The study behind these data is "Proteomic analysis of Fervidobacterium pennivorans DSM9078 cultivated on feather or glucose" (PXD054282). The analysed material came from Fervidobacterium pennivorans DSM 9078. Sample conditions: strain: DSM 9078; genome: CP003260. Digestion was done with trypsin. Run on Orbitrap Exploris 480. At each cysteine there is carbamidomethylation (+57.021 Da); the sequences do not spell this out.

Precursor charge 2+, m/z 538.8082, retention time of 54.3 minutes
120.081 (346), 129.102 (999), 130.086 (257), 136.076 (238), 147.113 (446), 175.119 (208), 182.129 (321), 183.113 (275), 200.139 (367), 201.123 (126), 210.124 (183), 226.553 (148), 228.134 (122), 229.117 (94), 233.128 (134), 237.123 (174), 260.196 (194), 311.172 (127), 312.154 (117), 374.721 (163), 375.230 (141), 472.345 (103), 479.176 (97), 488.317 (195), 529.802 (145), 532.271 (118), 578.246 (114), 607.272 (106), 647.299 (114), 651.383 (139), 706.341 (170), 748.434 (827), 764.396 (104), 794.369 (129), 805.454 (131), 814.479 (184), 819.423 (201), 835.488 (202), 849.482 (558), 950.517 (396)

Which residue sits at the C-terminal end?
R (arginine).

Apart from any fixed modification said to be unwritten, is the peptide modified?
No, none.

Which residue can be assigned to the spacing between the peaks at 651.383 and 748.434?
Gap 97.051: proline (P), residue mass 97.053.

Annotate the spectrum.
y1 +R = 175.12, y3 +LS = 375.23, y4 +L = 488.32, y5 +Y = 651.38, y6 +P = 748.43, y6²⁺ = 374.72, y7 +T = 849.48, b2 +QV = 228.13, b2-H2O = 210.12, b3-H2O = 311.17, b3-NH3 = 312.15, a2 = 200.14, parent-H2O²⁺ = 529.80, imm(Y) = 136.08

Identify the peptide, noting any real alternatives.
QVTPYLLSR
Posterior probability: 0.99
Next best: none

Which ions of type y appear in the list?
y1, y3, y4, y5, y6 and y7.